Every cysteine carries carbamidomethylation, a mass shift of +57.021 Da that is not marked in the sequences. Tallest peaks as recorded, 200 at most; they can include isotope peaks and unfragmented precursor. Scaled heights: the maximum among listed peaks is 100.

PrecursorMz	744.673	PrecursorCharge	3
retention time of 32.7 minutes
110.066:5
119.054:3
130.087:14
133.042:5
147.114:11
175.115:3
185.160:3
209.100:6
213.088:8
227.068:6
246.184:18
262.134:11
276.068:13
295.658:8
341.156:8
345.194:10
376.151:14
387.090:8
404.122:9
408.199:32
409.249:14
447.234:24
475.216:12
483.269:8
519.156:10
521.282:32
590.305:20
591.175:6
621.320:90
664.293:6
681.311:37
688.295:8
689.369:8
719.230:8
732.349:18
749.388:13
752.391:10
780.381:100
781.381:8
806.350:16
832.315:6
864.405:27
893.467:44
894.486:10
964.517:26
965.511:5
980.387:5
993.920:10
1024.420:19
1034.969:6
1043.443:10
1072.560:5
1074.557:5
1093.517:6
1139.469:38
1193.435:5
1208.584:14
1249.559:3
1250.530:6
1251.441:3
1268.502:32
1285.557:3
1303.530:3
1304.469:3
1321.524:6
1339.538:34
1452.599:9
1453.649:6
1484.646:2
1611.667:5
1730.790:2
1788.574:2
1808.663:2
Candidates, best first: {"HAAQICVLAEDCDQPDYVK": "75%", "HAAQLCVLAEDCDQPDYVK": "25%"}
Explained peaks (first sequence): {"130.087": "y1-NH3", "133.042": "immonium C(cam)", "147.114": "y1", "209.100": "b2", "213.088": "int PD", "246.184": "y2", "262.134": "b3-H2O", "341.156": "b6²⁺", "376.151": "int PDY", "404.122": "int CDQ", "408.199": "b4", "409.249": "y3", "447.234": "b8²⁺", "475.216": "int PDYV", "521.282": "b5", "621.320": "y5", "664.293": "b6-NH3", "681.311": "b6", "732.349": "y6-NH3", "749.388": "y6", "752.391": "a7", "780.381": "b7", "781.381": "b7 13C", "806.350": "b14²⁺", "864.405": "y7", "893.467": "b8", "964.517": "b9", "993.920": "b17²⁺", "1024.420": "y8", "1043.443": "b18²⁺", "1139.469": "y9", "1208.584": "b11", "1268.502": "y10", "1321.524": "y11-H2O", "1339.538": "y11", "1611.667": "b14"}

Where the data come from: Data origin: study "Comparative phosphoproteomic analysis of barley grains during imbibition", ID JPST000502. Sample conditions: organism: Hordeum vulgare; strain: Golden Promise; material: embryo; extract: phosphopeptide enrichment (HAMMOC, titania). Digestion enzyme: trypsin. Tandem mass spectra were obtained on TripleTOF 5600.